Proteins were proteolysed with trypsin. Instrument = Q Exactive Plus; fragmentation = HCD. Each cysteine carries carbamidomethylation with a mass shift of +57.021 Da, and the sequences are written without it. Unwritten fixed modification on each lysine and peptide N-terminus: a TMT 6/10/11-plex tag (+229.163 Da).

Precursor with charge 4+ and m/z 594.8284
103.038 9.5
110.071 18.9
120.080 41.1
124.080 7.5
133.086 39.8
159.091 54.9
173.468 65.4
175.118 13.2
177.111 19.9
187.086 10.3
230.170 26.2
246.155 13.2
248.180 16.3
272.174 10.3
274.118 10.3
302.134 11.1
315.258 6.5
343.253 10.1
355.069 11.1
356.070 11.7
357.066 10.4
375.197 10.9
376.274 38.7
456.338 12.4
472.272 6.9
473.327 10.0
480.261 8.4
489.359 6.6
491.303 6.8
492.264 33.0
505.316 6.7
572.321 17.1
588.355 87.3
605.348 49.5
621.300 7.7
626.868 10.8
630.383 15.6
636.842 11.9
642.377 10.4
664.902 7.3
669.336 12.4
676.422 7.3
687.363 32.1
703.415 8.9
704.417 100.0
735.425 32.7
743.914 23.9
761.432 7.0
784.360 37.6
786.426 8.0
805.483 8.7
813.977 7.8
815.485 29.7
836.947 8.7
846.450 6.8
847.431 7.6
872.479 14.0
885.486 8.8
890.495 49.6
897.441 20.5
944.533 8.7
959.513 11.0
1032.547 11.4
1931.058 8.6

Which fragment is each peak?
376.274 y1 +K, 491.303 y2 +D, 246.155 y2^2, 588.355 y3 +P, 735.425 y4 +F, 872.479 y5 +H, 959.513 y6 +S, 480.261 y6^2, 572.321 y8^2 +AL, 636.842 y9^2 +E, 687.363 y10^2 +T, 743.914 y11^2 +I, 836.947 y12^2 +W, 492.264 b2 +FD, 605.348 b3 +I, 704.417 b4 +V, 890.495 b5 +W, 676.422 a4, 302.134 internal TEA, 110.071 H immonium, 120.080 F immonium, 159.091 W immonium, 230.170 tag ion

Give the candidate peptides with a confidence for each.
FDIVWITEALSHFPDK (99%)

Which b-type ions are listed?
b2, b3, b4 and b5.

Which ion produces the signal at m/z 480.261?
m/z 480.261 is y6^2: the last 6 residues (SHFPDK), charge 2+.

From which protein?
Methyltransferase type 11 domain-containing protein (CTHT_0062290, G0SE37, Chaetomium thermophilum), residues 227 to 242.

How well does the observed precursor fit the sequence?
The computed m/z is 594.8306; the error is therefore -3.6 ppm.